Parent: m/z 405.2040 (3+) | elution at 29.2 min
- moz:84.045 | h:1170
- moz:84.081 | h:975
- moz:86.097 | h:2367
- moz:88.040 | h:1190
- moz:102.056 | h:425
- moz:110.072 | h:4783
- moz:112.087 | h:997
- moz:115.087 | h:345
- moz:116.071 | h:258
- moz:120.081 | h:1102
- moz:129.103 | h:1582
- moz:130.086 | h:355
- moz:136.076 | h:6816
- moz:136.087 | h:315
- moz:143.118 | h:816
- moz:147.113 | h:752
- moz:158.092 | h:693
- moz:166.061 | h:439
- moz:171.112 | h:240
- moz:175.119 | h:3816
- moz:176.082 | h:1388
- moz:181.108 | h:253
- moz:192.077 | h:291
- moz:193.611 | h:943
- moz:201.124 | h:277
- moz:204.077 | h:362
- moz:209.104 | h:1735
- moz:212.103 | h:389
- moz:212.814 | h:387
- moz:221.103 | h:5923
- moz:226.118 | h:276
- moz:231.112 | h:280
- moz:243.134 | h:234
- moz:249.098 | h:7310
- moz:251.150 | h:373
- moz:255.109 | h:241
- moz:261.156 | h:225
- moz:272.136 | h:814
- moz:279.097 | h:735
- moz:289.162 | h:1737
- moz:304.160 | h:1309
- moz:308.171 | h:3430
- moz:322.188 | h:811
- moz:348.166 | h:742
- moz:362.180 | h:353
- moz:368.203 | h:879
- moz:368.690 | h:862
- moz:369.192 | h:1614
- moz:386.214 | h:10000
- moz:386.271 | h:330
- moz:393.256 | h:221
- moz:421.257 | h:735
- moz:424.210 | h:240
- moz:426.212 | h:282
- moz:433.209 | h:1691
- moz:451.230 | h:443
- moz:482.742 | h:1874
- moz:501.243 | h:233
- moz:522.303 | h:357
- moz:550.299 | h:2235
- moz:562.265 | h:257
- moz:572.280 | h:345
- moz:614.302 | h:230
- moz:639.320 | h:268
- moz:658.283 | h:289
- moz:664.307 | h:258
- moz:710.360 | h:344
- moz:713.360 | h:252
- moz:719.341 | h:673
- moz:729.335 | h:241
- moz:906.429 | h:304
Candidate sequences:
1. VAHIEYDPNR (almost certain, 99%)
Elemental formula: C53H80N16O17; Monoisotopic mass: 1212.5887 Da; Error: +1.2 ppm; Explained intensity: 61%; Bond coverage: 8 of 9; Precursor neutral mass: 1212.590 Da; Order not shown by the fragments: V1-A2
Peak assignments:
84.045	Imm-E-H2O
86.097	Imm-L/I
88.040	Imm-D
102.056	Imm-E
110.072	Imm-H
112.087	Imm-R-NH3
136.076	Imm-Y
143.118	a2
158.092	y1-NH3
171.112	b2
175.119	y1
181.108	int AH-CO
193.611	y3 2+
209.104	int AH
212.103	int PN
243.134	int IE
251.150	int HI
272.136	y2-NH3
279.097	int YD
289.162	y2
308.171	b3
322.188	int AHI
368.203	y3-H2O
369.192	y3-NH3
386.214	y3
421.257	b4
451.230	int AHIE
501.243	y4
522.303	a5
550.299	b5
664.307	y5
713.360	b6
906.429	y7

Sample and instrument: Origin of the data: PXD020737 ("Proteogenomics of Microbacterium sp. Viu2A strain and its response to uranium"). The origin of the sample is Microbacterium sp. Sample details: strain: Viu2A. The proteins underwent trypsin digestion. Run on Q Exactive HF.